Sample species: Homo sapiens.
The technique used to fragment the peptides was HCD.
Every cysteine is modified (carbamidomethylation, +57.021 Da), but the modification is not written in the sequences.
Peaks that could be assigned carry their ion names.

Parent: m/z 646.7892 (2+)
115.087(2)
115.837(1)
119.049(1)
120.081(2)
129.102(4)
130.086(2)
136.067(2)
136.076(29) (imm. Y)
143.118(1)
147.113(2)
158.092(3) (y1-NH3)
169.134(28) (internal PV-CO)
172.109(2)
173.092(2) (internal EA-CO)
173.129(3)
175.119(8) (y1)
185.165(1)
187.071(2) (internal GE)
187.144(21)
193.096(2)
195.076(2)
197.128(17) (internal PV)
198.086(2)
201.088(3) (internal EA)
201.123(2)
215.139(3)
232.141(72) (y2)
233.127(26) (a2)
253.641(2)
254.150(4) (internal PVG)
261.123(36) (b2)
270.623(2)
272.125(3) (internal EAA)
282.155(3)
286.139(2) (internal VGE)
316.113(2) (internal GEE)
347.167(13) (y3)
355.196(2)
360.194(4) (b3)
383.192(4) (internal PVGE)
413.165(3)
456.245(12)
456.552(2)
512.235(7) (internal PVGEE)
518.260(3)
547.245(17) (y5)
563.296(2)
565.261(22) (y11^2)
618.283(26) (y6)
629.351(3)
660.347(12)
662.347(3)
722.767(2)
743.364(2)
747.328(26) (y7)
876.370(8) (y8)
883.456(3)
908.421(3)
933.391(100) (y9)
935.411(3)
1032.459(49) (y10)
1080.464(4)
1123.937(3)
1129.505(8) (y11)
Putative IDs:
#1 YPVGEEAAEDGR (0.99)
Modifications: none; Molecular formula: C54H81N15O22; Monoisotopic mass: 1291.5681 Da; Intensity explained: 80%; Bond coverage: 10 of 11; From protein: Growth/differentiation factor 9 (GDF9, O60383); Position in protein: 300-311; Measured neutral mass: 1291.564 Da; Order not shown by the fragments: A8-E9